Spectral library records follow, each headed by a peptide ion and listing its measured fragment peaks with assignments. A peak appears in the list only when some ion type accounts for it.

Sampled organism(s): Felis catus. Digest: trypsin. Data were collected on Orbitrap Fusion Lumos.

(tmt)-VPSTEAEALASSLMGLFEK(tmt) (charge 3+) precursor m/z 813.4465
[
(102.054,9) "imm E"
(104.052,3) "imm M"
(120.080,7) "imm F"
(157.133,3) "int AL-CO"
(185.127,8) "int AL"
(189.068,3) "int MG"
(201.086,21) "int EA"
(230.169,27) "intact tag"
(254.149,3) "int LAS-H2O"
(272.160,3) "int LAS"
(301.242,7) "a1"
(302.152,6) "int LMG"
(314.169,3) "int EAL"
(329.237,26) "b1"
(376.274,56) "y1"
(389.185,4) "int SLMG"
(487.307,6) "y2-H2O"
(505.317,60) "y2"
(513.323,5) "b3"
(596.359,6) "b4-H2O"
(614.370,10) "b4"
(615.261,5) "int PSTEAE"
(652.385,81) "y3"
(743.412,55) "b5"
(765.469,26) "y4"
(822.490,97) "y5"
(943.491,42) "b7"
(953.530,60) "y6"
(996.516,4) "b8-H2O"
(1014.528,100) "b8"
(1066.614,11) "y7"
(1127.612,22) "b9"
(1153.646,11) "y8"
(1198.653,9) "b10"
(1240.678,13) "y9"
(1311.717,6) "y10"
(1354.703,10) "b12-H2O"
]
Estimated probability: 99%

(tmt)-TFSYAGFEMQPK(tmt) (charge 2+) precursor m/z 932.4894
[
(120.080,8) "imm F"
(136.075,9) "imm Y"
(230.169,70) "intact tag"
(303.222,11) "a1"
(331.217,25) "b1"
(376.275,28) "y1"
(473.328,100) "y2"
(565.316,17) "b3"
(728.382,17) "b4"
(732.425,14) "y4"
(799.419,23) "b5"
(856.437,19) "b6"
(861.473,13) "y5"
(1065.552,19) "y7"
(1132.548,31) "b8"
(1263.581,16) "b9"
(1391.644,24) "b10"
]
Estimated probability: 99%

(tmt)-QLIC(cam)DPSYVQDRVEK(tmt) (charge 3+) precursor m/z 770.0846
[
(136.075,6) "imm Y"
(230.169,27) "intact tag"
(276.064,2) "int C(cam)D"
(330.233,8) "a1"
(358.228,18) "b1"
(376.275,11) "y1"
(380.747,16) "y4++"
(471.311,15) "b2"
(502.286,3) "y6++"
(505.315,7) "y2"
(584.394,18) "b3"
(604.387,5) "y3"
(716.388,5) "y10-H2O++"
(716.886,5) "y10-NH3++"
(725.397,100) "y10++"
(764.409,7) "parent-NH3+++"
(859.451,50) "b5"
(862.926,10) "y12++"
(919.471,3) "y13++"
(976.002,11) "y14++"
(986.547,4) "y6-NH3"
(1206.598,4) "b8"
(1449.771,7) "y10"
]
Estimated probability: 99%

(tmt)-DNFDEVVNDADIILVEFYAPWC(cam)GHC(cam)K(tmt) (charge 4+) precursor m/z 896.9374
[
(110.071,8) "imm H"
(120.080,36) "imm F"
(136.075,29) "imm Y"
(159.091,14) "imm W"
(227.175,15) "int II"
(230.170,26) "intact tag"
(376.275,50) "y1"
(416.140,26) "int NDAD"
(536.304,37) "y2"
(587.278,100) "y7++"
(622.798,43) "y8++"
(673.364,16) "y3"
(721.328,28) "b4"
(730.385,30) "y4"
(777.863,23) "y10++"
(850.375,73) "b5"
(890.414,22) "y5"
(949.443,99) "b6"
(1048.510,57) "b7"
(1173.547,91) "y7"
(1463.651,35) "b11"
]
Estimated probability: 99%